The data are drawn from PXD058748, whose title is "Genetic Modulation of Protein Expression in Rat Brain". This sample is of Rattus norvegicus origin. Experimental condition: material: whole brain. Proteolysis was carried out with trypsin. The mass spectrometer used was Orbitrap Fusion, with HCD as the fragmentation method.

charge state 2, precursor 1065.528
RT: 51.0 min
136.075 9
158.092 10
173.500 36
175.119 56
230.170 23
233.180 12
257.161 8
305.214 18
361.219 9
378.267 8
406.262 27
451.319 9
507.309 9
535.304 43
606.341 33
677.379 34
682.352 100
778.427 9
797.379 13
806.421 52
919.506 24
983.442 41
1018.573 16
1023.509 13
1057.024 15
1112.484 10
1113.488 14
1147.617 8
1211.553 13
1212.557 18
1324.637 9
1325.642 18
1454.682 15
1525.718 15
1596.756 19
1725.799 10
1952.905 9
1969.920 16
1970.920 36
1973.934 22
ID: (+304.21)-TEAAEIVEGEDSAYSVR, confident
Calculated monoisotopic mass: 2129.0449 Da | Share of listed intensity explained: 69% | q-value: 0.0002 | Neutral mass: 2129.041 Da
What each peak is:
136.075 9 "imm Y"
158.092 10 "y(1)-NH3+"
173.500 36 "n/a"
175.119 56 "y(1)+"
230.170 23 "n/a"
233.180 12 "n/a"
257.161 8 "y(2)-NH3+"
305.214 18 "cleaved tag"
361.219 9 "y(3)+"
378.267 8 "a(1)+"
406.262 27 "b(1)+"
451.319 9 "n/a"
507.309 9 "a(2)+"
535.304 43 "b(2)+"
606.341 33 "b(3)+"
677.379 34 "b(4)+"
682.352 100 "y(6)+"
778.427 9 "a(5)+"
797.379 13 "y(7)+"
806.421 52 "b(5)+"
919.506 24 "b(6)+"
983.442 41 "y(9)+"
1018.573 16 "b(7)+"
1023.509 13 "n/a"
1057.024 15 "p-NH3++"
1112.484 10 "y(10)+"
1113.488 14 "n/a"
1147.617 8 "b(8)+"
1211.553 13 "y(11)+"
1212.557 18 "y(11)+ isotope"
1324.637 9 "y(12)+"
1325.642 18 "n/a"
1454.682 15 "n/a"
1525.718 15 "n/a"
1596.756 19 "n/a"
1725.799 10 "n/a"
1952.905 9 "n/a"
1969.920 16 "n/a"
1970.920 36 "n/a"
1973.934 22 "n/a"